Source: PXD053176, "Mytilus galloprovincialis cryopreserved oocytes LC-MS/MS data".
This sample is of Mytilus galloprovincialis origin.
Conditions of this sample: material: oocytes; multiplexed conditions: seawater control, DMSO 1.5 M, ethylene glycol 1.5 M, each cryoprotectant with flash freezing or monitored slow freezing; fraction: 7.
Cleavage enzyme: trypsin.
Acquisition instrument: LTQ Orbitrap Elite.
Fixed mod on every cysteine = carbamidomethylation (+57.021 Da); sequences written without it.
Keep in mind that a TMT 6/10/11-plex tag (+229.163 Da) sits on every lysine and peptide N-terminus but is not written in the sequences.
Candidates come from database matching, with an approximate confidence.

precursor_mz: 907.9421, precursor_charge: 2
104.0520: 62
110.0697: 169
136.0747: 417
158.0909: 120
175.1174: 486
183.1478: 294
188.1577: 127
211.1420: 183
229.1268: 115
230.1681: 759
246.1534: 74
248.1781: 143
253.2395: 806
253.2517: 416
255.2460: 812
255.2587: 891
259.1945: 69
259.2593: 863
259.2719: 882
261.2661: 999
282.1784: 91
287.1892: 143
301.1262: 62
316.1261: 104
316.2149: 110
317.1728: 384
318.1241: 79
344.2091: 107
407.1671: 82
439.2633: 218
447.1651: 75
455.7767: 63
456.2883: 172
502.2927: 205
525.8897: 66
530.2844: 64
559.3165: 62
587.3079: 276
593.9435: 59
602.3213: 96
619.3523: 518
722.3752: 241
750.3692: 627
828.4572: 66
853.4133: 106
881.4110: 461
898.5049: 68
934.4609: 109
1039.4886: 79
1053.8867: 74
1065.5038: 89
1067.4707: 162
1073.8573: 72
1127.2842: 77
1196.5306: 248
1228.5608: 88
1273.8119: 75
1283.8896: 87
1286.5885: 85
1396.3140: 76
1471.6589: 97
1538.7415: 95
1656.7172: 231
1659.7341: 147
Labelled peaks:
175.1174	y1 +R
246.1534	y2 +A
456.2883	y4 +PI
619.3523	y5 +Y
934.4609	y7 +WE
1065.5038	y8 +M
1228.5608	y9 +Y
1471.6589	y11 +WG
287.1892	b1 +G
344.2091	b2 +G
530.2844	b3 +W
587.3079	b4 +G
750.3692	b5 +Y
881.4110	b6 +M
1067.4707	b7 +W
1196.5306	b8 +E
158.0909	y1-NH3
229.1268	y2-NH3
439.2633	y4-NH3
602.3213	y5-NH3
259.1945	a1
316.2149	a2
502.2927	a3
559.3165	a4
722.3752	a5
853.4133	a6
1039.4886	a7
282.1784	internal PIA
301.1262	internal GWG
407.1671	internal WGY
447.1651	internal MWE
104.0520	M immonium
136.0747	Y immonium
230.1681	whole tag
Matches: {"GGWGYMWEYPIAR": "near certain"}
Molecular formula: C84[13C]4H120N19[15N]O20S | Precursor mass error: -6.4 ppm | Matched intensity: 44% | Bonds covered: 11 of 12 | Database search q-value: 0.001 | Neutral mass: 1813.870 Da